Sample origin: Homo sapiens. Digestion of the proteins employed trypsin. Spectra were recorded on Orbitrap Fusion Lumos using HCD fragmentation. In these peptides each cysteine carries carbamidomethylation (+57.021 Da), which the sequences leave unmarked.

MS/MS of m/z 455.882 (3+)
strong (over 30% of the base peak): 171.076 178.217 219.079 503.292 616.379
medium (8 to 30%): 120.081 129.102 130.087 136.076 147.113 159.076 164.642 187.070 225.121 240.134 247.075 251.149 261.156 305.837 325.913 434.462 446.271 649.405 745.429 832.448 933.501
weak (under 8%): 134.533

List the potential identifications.
DMDATSELK(+114.04)NK (confident)

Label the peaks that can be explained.
219.079,a2
503.292,y3
616.379,y4
159.076,int. DA-CO
129.102,y1-H2O
261.156,y2
933.501,y7
247.075,b2
832.448,y6
130.087,y1-NH3
187.070,int. DA
147.113,y1

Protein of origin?
ER membrane protein complex subunit 5 (MMGT1, Q8N4V1), residues 69 to 79.

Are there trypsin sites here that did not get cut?
Missed sites: 0.

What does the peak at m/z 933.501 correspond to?
The peak at m/z 933.501 belongs to y7, i.e. the last 7 residues (TSELKNK), charge 1+.